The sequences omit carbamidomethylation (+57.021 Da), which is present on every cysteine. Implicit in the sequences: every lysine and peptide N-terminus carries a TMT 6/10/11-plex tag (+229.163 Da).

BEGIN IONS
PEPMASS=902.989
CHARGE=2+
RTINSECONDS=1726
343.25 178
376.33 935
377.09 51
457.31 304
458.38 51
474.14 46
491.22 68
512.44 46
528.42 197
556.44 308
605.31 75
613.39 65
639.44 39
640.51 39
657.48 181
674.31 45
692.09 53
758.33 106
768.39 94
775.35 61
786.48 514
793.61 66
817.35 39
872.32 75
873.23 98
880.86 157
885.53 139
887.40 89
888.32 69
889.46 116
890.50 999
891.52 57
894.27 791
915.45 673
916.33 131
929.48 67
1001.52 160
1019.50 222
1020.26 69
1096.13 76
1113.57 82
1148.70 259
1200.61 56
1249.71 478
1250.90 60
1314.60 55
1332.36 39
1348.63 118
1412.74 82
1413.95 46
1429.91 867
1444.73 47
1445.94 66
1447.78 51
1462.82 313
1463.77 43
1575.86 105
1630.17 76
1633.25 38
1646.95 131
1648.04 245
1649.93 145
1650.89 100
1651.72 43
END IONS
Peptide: LNVTEEPTSNDK (firm)
Theoretical neutral mass: 1803.9620 Da
Backbone bonds with an ion: 11 of 11
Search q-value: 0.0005
Order not fixed by the main ion series: none
Fragment matches: b1 = 343.25, y1 = 376.33, b2 = 457.31, b2 M+1 = 458.38, y2 = 491.22, a3 = 528.42, b3 = 556.44, y3 = 605.31, b4-H2O = 639.44, b4-NH3 = 640.51, b4 = 657.48, y4-H2O = 674.31, a5 = 758.33, b5-H2O = 768.39, y5-H2O = 775.35, b5 = 786.48, y5 = 793.61, y6 = 890.50, y6 M+1 = 891.52, p-H2O++ = 894.27, b6 = 915.45, b6 M+1 = 916.33, y7-H2O = 1001.52, y7 = 1019.50, b8 = 1113.57, y8 = 1148.70, b9 = 1200.61, y9 = 1249.71, y9 M+1 = 1250.90, b10 = 1314.60, y10 = 1348.63, b11-NH3 = 1412.74, b11 = 1429.91, y11-H2O = 1444.73, y11 = 1462.82, y11 M+1 = 1463.77

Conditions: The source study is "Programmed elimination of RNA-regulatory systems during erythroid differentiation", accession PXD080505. The study covers Homo sapiens and Mus musculus. Peptides were generated by digestion with trypsin. Fragmentation mode: CID. MS2 resolution: low (0.5 m/z tolerance).